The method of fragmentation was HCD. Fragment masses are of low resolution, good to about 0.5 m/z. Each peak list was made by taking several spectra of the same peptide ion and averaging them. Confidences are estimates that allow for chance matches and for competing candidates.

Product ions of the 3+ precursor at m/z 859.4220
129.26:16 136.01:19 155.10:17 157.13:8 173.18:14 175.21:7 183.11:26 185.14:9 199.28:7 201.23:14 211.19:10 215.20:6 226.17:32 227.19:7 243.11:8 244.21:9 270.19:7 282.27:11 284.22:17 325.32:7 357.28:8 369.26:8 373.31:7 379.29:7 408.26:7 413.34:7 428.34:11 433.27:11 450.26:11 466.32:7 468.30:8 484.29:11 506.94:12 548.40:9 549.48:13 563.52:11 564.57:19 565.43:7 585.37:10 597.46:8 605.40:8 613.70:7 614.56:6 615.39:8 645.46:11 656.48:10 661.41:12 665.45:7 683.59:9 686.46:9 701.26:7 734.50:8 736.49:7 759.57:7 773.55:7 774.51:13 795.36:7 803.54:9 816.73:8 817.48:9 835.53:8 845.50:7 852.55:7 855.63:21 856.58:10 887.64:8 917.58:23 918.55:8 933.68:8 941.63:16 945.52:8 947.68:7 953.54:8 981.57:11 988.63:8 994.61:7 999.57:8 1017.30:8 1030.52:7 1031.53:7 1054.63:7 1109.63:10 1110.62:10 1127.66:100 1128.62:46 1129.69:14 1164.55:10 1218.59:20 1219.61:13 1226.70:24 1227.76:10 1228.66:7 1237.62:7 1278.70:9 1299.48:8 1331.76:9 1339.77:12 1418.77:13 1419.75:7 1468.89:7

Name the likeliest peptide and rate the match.
* ATALEEAGSDYEIVPINFATAEHK 99%

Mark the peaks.
y(2) = 284.22; y(3) = 413.34; y(4) = 484.29; y(5) = 585.37; y(6) = 656.48; y(7) = 803.54; y(9) = 1030.52; y(10) = 1127.66; y(10)²⁺ = 564.57; y(11) = 1226.70; y(12) = 1339.77; y(13) = 1468.89; y(14)²⁺ = 816.73; y(18)²⁺ = 981.57; b(2) = 173.18; b(3) = 244.21; b(4) = 357.28; b(6) = 615.39; b(7) = 686.46; b(10) = 945.52; b(12) = 1237.62; b(17)²⁺ = 887.64; y(4)-H2O = 466.32; y(10)-H2O = 1109.63; y(12)-H2O²⁺ = 661.41; b(2)-H2O = 155.10; b(3)-H2O = 226.17; b(5)-H2O = 468.30; y(8) or y(16)²⁺ = 917.58; y(20)²⁺ or y(10)-NH3 = 1110.62; imm Y = 136.01; y(10) iso1 = 1128.62; y(11) iso1 = 1227.76

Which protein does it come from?
Glutathione S-transferase 1 (GST1, P12653), residues 19 to 42.

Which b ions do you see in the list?
b2, b3, b4, b6, b7, b10, b12 and b17.

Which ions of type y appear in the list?
y2, y3, y4, y5, y6, y7, y9, y10, y11, y12, y13, y14 and y18.